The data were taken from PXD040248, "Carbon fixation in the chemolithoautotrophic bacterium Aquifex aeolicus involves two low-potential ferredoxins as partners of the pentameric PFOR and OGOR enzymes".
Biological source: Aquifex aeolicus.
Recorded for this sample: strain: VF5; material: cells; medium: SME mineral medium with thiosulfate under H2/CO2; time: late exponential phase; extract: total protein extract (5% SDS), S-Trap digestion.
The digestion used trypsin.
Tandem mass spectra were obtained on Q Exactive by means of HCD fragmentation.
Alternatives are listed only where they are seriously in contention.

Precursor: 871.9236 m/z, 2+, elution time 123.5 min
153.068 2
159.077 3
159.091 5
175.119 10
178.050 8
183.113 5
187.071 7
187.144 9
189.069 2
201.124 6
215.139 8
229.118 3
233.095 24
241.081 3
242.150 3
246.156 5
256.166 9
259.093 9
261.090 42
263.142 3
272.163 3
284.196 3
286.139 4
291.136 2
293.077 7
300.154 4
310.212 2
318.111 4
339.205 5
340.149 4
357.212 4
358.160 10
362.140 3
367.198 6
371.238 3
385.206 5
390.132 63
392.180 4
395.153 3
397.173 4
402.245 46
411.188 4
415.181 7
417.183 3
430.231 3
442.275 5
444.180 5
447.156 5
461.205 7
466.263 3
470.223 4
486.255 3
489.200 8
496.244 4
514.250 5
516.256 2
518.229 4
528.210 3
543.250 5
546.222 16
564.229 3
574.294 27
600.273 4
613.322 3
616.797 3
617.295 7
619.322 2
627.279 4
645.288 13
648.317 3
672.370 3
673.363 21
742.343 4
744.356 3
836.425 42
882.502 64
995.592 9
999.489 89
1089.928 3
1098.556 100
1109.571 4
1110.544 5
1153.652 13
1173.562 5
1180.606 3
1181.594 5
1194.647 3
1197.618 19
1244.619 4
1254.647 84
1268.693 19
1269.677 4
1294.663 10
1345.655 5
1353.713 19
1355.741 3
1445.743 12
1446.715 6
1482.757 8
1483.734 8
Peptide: MEEVGVVYYVGDGVAR
Conf.: 0.99
Lower-ranked matches: n/a
Modifications: none | Molecular formula: C77H119N19O25S | Theoretical neutral mass: 1741.8345 Da | Precursor error: -1.1 ppm | Intensity explained: 67% | Backbone bonds with an ion: 12 of 15 | Source protein: ATP synthase subunit alpha (atpA, O66907) | Measured neutral mass: 1741.833 Da | Stretches of unproven order: M1-E2, G11-D12, G13-V14
Fragment ions: [(175.119, "y1"), (246.156, "y2"), (402.245, "y4"), (574.294, "y6"), (673.363, "y7"), (836.425, "y8"), (999.489, "y9"), (1098.556, "y10"), (1197.618, "y11"), (1254.647, "y12"), (1353.713, "y13"), (1482.757, "y14"), (261.090, "b2"), (390.132, "b3"), (489.200, "b4"), (546.222, "b5"), (645.288, "b6"), (744.356, "b7"), (1180.606, "y11-NH3"), (528.210, "b5-H2O"), (627.279, "b6-H2O"), (233.095, "a2"), (362.140, "a3"), (461.205, "a4"), (518.229, "a5"), (617.295, "a6"), (201.124, "internal-EV-CO"), (229.118, "internal-EV"), (241.081, "internal-EE-H2O"), (256.166, "internal-VGV"), (259.093, "internal-EE"), (286.139, "internal-EVG"), (340.149, "internal-EEV-H2O"), (358.160, "internal-EEV"), (385.206, "internal-EVGV"), (415.181, "internal-EEVG")]